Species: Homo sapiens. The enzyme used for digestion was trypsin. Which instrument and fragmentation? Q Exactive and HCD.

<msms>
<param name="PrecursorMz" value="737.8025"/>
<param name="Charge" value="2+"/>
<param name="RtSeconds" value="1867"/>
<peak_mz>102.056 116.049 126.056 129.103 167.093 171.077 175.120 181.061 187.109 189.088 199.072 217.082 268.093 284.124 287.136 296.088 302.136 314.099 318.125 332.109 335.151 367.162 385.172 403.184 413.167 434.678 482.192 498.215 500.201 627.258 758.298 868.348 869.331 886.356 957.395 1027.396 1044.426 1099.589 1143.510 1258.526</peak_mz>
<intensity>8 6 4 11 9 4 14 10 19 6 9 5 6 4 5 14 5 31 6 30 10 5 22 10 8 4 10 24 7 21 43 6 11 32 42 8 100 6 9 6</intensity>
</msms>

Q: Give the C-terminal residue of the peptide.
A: It is arginine (R).

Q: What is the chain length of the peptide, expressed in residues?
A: Length: 12 residues.

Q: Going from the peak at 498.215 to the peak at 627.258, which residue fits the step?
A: The gap equals 129.043 and corresponds to glutamate (E), which has a residue mass of 129.043.

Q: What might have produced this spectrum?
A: ESDVSAQMEYC(cam)R [confident, 99%]

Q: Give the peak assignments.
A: a1 at 102.056 | y1 at 175.120 | internal VS at 187.109 | a2 at 189.088 | b2-H2O at 199.072 | b2 at 217.082 | internal SDV-H2O at 284.124 | internal SAQ at 287.136 | internal SDV at 302.136 | b3-H2O at 314.099 | y2-NH3 at 318.125 | b3 at 332.109 | y2 at 335.151 | b4-H2O at 413.167 | y6-H2O²⁺ at 434.678 | y3 at 498.215 | b5-H2O at 500.201 | y4 at 627.258 | y5 at 758.298 | y6-H2O at 868.348 | y6-NH3 at 869.331 | y6 at 886.356 | y7 at 957.395 | y8-NH3 at 1027.396 | y8 at 1044.426 | y10 at 1258.526

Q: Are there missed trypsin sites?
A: No site was missed.

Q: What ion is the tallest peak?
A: For m/z 1044.426, the assignment is y8: the last 8 residues (SAQMEYCR), charge 1+.

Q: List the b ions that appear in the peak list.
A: b2 and b3.

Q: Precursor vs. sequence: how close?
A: The error is +2.7 ppm, given a calculated m/z of 737.8005.